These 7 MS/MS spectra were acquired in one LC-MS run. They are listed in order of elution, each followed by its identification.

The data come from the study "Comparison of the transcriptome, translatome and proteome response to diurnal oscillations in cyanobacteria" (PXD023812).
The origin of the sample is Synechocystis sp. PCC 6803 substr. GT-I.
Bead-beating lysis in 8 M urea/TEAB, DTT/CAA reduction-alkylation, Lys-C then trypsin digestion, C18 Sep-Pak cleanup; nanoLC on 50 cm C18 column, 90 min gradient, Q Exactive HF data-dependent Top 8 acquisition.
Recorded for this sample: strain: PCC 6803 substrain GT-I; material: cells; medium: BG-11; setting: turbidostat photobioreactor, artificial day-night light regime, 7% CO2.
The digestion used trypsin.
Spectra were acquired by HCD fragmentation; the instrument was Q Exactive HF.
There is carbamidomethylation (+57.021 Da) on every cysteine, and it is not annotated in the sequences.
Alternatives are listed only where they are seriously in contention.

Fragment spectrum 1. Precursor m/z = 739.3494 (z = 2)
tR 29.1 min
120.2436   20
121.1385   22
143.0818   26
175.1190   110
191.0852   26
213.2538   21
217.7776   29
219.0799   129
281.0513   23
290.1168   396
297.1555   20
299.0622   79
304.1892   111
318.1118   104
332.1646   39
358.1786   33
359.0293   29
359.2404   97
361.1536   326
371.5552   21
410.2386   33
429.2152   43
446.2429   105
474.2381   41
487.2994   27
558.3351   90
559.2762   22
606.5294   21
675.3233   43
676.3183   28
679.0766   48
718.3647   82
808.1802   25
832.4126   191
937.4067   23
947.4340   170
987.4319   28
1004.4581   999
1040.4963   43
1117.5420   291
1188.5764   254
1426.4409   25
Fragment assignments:
- y1, 175.1190
- y3, 359.2404
- y4, 487.2994
- y5, 558.3351
- y6, 718.3647
- y7, 832.4126
- y8, 947.4340
- y9, 1004.4581
- y10, 1117.5420
- y10^2, 559.2762
- y11, 1188.5764
- b2, 143.0818
- b3, 290.1168
- b4, 361.1536
- b5, 474.2381
- y9-17, 987.4319
- b4-64, 297.1555
- b5-64, 410.2386
- a5, 446.2429
- internal AM[Oxidation]-28, 191.0852
- internal AM[Oxidation], 219.0799
- internal M[Oxidation]AL, 332.1646
Best hit: AAM[Oxidation]ALGDNCAQALR 0.99
Mass error: +2.0 ppm
Backbone bonds with an ion: 11 of 13
Measured neutral mass: 1476.684 Da

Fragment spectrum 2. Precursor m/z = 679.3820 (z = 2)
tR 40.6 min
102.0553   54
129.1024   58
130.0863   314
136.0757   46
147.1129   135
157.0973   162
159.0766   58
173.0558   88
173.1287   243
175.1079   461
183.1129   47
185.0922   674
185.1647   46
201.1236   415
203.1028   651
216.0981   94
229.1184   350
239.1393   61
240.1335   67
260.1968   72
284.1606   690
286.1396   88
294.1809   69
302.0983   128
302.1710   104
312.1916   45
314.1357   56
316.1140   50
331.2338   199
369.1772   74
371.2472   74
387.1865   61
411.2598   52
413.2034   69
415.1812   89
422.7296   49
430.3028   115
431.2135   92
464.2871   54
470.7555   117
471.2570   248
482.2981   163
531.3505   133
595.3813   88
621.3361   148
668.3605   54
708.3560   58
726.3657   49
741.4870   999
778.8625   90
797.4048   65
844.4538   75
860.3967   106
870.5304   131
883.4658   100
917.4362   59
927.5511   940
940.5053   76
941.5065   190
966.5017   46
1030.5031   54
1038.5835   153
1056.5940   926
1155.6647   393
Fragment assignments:
- y1, 147.1129
- y2, 260.1968
- y3, 331.2338
- y4, 430.3028
- y5, 531.3505
- y7, 741.4870
- y7^2, 371.2472
- y8, 870.5304
- y9, 927.5511
- y10, 1056.5940
- y11, 1155.6647
- b2, 203.1028
- b3, 302.1710
- b4, 431.2135
- y1-18, 129.1024
- y1-17, 130.0863
- y10-18, 1038.5835
- b2-18, 185.0922
- b3-18, 284.1606
- b4-18, 413.2034
- a2, 175.1079
- internal TV-28, 173.1287
- internal TV-18, 183.1129
- internal TV, 201.1236
- internal VE, 229.1184
- internal VEG, 286.1396
- internal PLT-18, 294.1809
- internal PLT, 312.1916
- internal EGE, 316.1140
- internal TVEG, 387.1865
- internal PLTV, 411.2598
- internal VEGE, 415.1812
- internal PLTVA, 482.2981
- internal PLTVAI, 595.3813
- E immonium, 102.0553
Best hit: TTVEGEPLTVAIK 0.99
Mass error: -0.4 ppm
Backbone bonds with an ion: 10 of 12
Measured neutral mass: 1356.749 Da

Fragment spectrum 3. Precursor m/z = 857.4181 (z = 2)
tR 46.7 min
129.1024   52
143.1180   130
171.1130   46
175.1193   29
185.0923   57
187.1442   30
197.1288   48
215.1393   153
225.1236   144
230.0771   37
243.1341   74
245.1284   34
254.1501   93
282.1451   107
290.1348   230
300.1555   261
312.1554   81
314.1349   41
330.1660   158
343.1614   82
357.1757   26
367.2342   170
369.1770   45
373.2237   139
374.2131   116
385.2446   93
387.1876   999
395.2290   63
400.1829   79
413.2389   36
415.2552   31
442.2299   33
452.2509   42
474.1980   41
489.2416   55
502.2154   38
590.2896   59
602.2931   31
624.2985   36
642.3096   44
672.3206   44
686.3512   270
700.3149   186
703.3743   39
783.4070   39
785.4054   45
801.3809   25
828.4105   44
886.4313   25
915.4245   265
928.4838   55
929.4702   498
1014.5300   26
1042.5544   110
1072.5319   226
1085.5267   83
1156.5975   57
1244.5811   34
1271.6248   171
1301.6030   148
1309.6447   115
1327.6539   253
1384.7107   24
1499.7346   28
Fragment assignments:
- y3, 290.1348
- y4, 387.1876
- y5, 502.2154
- y7, 700.3149
- y8, 828.4105
- y10, 1072.5319
- y12, 1244.5811
- y13, 1301.6030
- b2, 243.1341
- b3, 300.1555
- b4, 413.2389
- b7, 642.3096
- b9, 886.4313
- b10, 1014.5300
- b13, 1327.6539
- y4-18, 369.1770
- b2-18, 225.1236
- b3-18, 282.1451
- b4-18, 395.2290
- b5-18, 452.2509
- b7-18, 624.2985
- b13-18, 1309.6447
- a2, 215.1393
- a4, 385.2446
- internal LG-28, 143.1180
- internal LG, 171.1130
- internal PS, 185.0923
- internal GGD, 230.0771
- internal PF, 245.1284
- internal PTD, 314.1349
- internal IGGD, 343.1614
- internal PFK, 373.2237
- internal KPTD, 442.2299
- internal PFKPTD, 686.3512
Best hit: ELGIGGDPFKPTDPPSS 0.99
Mass error: -2.4 ppm
Backbone bonds with an ion: 10 of 16
Measured neutral mass: 1712.822 Da

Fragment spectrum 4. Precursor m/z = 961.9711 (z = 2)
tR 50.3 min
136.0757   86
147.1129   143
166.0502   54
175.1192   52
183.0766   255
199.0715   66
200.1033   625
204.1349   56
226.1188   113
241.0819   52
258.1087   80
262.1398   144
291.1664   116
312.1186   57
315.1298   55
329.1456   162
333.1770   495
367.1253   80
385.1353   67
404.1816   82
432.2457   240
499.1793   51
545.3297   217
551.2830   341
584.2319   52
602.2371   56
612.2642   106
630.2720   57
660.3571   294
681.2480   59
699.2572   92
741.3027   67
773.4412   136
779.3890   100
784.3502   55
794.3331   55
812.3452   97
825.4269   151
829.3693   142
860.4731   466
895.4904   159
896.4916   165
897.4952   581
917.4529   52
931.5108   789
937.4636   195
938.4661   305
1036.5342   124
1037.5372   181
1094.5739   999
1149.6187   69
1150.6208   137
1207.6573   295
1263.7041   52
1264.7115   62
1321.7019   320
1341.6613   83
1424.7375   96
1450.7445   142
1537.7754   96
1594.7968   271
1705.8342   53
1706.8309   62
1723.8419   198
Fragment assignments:
- y1, 147.1129
- y2, 262.1398
- y3, 333.1770
- y4, 432.2457
- y5, 545.3297
- y6, 660.3571
- y7, 773.4412
- y8, 860.4731
- y9, 931.5108
- y10, 1094.5739
- y11, 1207.6573
- y12, 1321.7019
- y13, 1450.7445
- y14, 1537.7754
- y15, 1594.7968
- y16, 1723.8419
- b2, 200.1033
- b3, 329.1456
- b6, 602.2371
- b8, 829.3693
- y16-18, 1705.8342
- y17-18^2, 917.4529
- b2-17, 183.0766
- b3-17, 312.1186
- b6-18, 584.2319
- b7-17, 699.2572
- b8-17, 812.3452
- internal QE, 258.1087
- internal QEG, 315.1298
- Y immonium, 136.0757
- y16-18+i, 1706.8309
Best hit: AQEGSENLYASIDLVADK 0.99
Mass error: +0.4 ppm
Backbone bonds with an ion: 16 of 17
Measured neutral mass: 1921.928 Da
Apparently also in the isolation window: ANSPQCLLVGSLEPYSGK [z=2] - y2 204.1349, y3 291.1664, y5 551.2830, y9 937.4636, y10 1036.5342, y11 1149.6187

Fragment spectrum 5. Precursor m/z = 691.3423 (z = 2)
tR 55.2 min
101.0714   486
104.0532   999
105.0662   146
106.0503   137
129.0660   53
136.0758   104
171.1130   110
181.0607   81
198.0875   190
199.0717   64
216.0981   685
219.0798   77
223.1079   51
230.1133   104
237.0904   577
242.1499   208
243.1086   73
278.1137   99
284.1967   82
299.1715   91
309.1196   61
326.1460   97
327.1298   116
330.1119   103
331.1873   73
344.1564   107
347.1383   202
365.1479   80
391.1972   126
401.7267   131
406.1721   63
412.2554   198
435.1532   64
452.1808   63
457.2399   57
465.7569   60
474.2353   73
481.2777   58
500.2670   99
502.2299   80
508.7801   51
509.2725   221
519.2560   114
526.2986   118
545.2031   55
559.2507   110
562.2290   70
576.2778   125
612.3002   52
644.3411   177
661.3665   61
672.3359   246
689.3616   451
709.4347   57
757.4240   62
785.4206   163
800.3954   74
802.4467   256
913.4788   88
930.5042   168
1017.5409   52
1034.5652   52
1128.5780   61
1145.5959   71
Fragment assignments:
- y1, 106.0503
- y2, 237.0904
- y3, 365.1479
- y4, 452.1808
- b2, 171.1130
- b3, 284.1967
- b4, 412.2554
- b5, 526.2986
- b6, 689.3616
- b7, 802.4467
- b8, 930.5042
- b9, 1017.5409
- b10, 1145.5959
- y2-18, 219.0798
- y3-18, 347.1383
- y4-17, 435.1532
- y5-18, 562.2290
- b5-17, 509.2725
- b6-17, 672.3359
- b7-17, 785.4206
- b8-17, 913.4788
- b10-17, 1128.5780
- a6, 661.3665
- internal QS-18, 198.0875
- internal QS, 216.0981
- internal LQ, 242.1499
- internal QN, 243.1086
- internal NY, 278.1137
- internal GLQ, 299.1715
- internal QSQ-18, 326.1460
- internal QSQ, 344.1564
- internal NYL, 391.1972
- internal QNY, 406.1721
- internal LQSQ, 457.2399
- internal LQNY, 519.2560
- Q immonium, 101.0714
- M immonium, 104.0532
- Y immonium, 136.0758
Best hit: IGLQNYLQSQMS 0.99
Mass error: -0.5 ppm
Backbone bonds with an ion: 10 of 11
Measured neutral mass: 1380.670 Da

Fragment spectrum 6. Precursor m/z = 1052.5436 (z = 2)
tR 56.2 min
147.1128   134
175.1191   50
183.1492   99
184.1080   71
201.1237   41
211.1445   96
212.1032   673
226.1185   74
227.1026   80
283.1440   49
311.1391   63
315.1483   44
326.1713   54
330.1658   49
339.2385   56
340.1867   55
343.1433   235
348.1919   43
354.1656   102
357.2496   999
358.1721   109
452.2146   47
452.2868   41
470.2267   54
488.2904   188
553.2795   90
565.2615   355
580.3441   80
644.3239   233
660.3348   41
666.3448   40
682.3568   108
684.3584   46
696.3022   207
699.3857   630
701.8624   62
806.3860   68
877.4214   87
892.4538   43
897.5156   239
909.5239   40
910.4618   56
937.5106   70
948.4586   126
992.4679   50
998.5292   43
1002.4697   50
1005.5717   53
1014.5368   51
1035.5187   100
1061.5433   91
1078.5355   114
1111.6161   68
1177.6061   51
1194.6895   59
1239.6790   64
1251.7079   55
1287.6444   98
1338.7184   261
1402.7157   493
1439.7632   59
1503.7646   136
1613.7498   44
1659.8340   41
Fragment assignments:
- y1, 175.1191
- y7, 892.4538
- y8, 1078.5355
- y9, 1177.6061
- y11, 1402.7157
- y11^2, 701.8624
- y12, 1503.7646
- y8-64, 1014.5368
- y10-18, 1287.6444
- y10-18^2, 644.3239
- y11-64, 1338.7184
- y12-64, 1439.7632
- b5-18, 470.2267
- b7-18, 684.3584
Best hit: ASISELTPQVWEIM[Oxidation]QTVR 0.90
Mass error: +2.7 ppm
Backbone bonds with an ion: 6 of 17
Measured neutral mass: 2103.073 Da

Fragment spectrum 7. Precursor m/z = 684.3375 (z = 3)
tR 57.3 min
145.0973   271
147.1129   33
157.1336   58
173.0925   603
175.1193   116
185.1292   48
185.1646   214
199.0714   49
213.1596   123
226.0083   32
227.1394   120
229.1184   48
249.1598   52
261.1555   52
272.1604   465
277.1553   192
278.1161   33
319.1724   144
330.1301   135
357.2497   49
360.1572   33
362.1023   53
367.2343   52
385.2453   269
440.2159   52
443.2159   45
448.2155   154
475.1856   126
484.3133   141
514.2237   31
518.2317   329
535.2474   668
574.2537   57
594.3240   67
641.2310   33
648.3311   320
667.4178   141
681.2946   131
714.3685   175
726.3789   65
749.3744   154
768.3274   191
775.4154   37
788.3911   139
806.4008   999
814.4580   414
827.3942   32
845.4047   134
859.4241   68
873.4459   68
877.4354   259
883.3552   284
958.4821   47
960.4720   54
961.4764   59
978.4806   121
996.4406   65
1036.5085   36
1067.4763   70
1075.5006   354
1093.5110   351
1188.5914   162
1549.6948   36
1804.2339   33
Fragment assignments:
- y1, 175.1193
- y3, 319.1724
- y4, 448.2155
- y5, 535.2474
- y6, 648.3311
- y7, 749.3744
- y8, 806.4008
- y9, 877.4354
- y10, 978.4806
- y11, 1093.5110
- b2, 173.0925
- b3, 272.1604
- b4, 385.2453
- b5, 484.3133
- b7, 714.3685
- b8, 845.4047
- b9, 958.4821
- y8-18, 788.3911
- y9-18, 859.4241
- y10-18, 960.4720
- y11-18, 1075.5006
- y12-18, 1188.5914
- y15-18, 1549.6948
- b4-18, 367.2343
- b8-18, 827.3942
- a2, 145.0973
- a4, 357.2497
- internal VL-28, 185.1646
- internal VL, 213.1596
- internal ID, 229.1184
- internal VDD, 330.1301
- internal DMI, 360.1572
- internal DDM, 362.1023
- internal LVDD, 443.2159
- internal DDMI, 475.1856
- y10-18+i, 961.4764
Best hit: TAVLVDDMIDTAGTLSEGSR 0.99
Mass error: +0.9 ppm
Backbone bonds with an ion: 16 of 19
Measured neutral mass: 2049.991 Da